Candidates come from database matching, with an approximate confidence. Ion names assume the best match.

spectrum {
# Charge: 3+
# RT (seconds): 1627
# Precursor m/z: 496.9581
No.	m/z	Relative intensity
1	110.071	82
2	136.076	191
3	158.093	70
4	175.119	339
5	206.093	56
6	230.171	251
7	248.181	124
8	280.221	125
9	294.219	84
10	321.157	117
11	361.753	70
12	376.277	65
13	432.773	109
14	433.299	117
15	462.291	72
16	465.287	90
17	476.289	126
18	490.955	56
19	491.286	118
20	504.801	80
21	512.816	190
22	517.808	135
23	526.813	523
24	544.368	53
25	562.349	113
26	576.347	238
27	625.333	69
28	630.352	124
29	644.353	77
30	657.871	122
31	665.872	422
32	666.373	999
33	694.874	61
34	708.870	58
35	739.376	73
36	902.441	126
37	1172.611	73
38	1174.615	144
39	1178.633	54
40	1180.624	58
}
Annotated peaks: 526.813 (b5(2+)); 175.119 (y1); 230.171 (intact tag); 576.347 (b6(2+)); 136.076 (imm. Y); 517.808 (b5-H2O(2+)); 476.289 (b4(2+)); 902.441 (y7); 491.286 (prec-NH3(3+)); 321.157 (y2-NH3); 432.773 (b3(2+)); 294.219 (b1(2+)); 739.376 (y6); 158.093 (y1-NH3); 625.333 (y5); 490.955 (prec-H2O(3+))
Suggested sequence: (tmt)-K(tmt)YNSTVYR
ID confidence: high, 99%
Close rivals: none found
Mods: a TMT 6/10/11-plex tag on the N-terminus and a TMT 6/10/11-plex tag on K1
Elemental formula: C62[13C]8H111N15[15N]2O18
Calculated mass: 1487.8502 Da
Precursor error: +1.5 ppm
Bond coverage: 7 of 7
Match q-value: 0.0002

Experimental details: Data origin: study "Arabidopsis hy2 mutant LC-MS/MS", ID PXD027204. The sample derives from Arabidopsis thaliana. The study asks how the phytochromobilin synthase gene HY2 takes part in the salt stress response of Arabidopsis. Seedlings of wild type (Col-4) and the hy2 mutant were treated with 200 mM NaCl or water (mock) for 5 h. Proteins were compared by TMT6-labelled quantitative proteomics with peptide pre-fractionation. Conditions of this sample: strain: Col-4; material: seedlings; genotype: wild type; medium: half-strength Murashige and Skoog, 1% sucrose, agar; fraction: 5. Protein digestion was performed with trypsin. Spectra were acquired by HCD fragmentation; the instrument was Orbitrap Fusion Lumos.